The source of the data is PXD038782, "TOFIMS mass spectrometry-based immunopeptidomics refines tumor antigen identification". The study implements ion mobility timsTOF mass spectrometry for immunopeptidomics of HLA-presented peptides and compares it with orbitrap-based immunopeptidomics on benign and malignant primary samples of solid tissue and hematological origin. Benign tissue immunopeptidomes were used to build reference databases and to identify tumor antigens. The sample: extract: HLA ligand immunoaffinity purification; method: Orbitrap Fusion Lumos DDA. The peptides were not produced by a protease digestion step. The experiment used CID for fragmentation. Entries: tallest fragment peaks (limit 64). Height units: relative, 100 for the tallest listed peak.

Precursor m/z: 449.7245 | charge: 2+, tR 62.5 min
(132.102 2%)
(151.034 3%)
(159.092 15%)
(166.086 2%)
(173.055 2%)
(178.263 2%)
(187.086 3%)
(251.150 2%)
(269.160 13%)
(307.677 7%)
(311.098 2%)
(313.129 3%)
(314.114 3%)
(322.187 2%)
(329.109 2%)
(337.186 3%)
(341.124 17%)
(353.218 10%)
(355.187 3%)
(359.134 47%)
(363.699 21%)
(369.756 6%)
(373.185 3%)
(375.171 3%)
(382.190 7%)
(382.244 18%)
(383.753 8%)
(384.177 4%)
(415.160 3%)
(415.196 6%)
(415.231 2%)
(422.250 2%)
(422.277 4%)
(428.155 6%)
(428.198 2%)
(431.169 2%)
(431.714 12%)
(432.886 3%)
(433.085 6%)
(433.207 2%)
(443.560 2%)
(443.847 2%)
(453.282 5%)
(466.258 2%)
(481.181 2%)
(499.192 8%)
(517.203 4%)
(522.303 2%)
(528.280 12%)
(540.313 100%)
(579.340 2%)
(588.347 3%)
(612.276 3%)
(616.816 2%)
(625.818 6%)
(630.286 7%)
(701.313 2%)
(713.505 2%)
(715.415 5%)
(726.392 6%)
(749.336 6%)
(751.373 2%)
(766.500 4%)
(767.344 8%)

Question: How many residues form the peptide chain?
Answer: Residue count: 8.

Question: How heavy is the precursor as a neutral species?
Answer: 897.434 Da, found by subtracting 1.00728 from the m/z and multiplying the difference by 2.

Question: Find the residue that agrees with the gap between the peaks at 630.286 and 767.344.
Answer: Subtraction gives 137.058, which matches the residue mass of histidine (H) (137.059).

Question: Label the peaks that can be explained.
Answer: 132.102 [y1], 269.160 [y2], 382.244 [y3], 453.282 [y4], 540.313 [y5], 726.392 [y6], 363.699 [y6++], 173.055 [b2], 359.134 [b3], 517.203 [b5], 630.286 [b6], 767.344 [b7], 384.177 [b7++], 251.150 [y2-H2O], 522.303 [y5-H2O], 341.124 [b3-H2O], 428.155 [b4-H2O], 499.192 [b5-H2O], 612.276 [b6-H2O], 749.336 [b7-H2O], 375.171 [b7-H2O++], 322.187 [ALH internal], 159.092 [imm. W]

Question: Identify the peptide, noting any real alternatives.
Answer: DGWSALHI 0.99

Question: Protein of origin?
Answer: Notch-regulated ankyrin repeat-containing protein (NRARP, Q7Z6K4), residues 83 to 90.

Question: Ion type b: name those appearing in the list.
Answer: b2, b3, b5, b6 and b7.

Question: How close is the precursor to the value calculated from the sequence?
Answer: The error is 0.0 ppm, given a calculated m/z of 449.7245.

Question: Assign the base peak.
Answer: m/z 540.313 = y5; the last 5 residues (SALHI), charge 1+.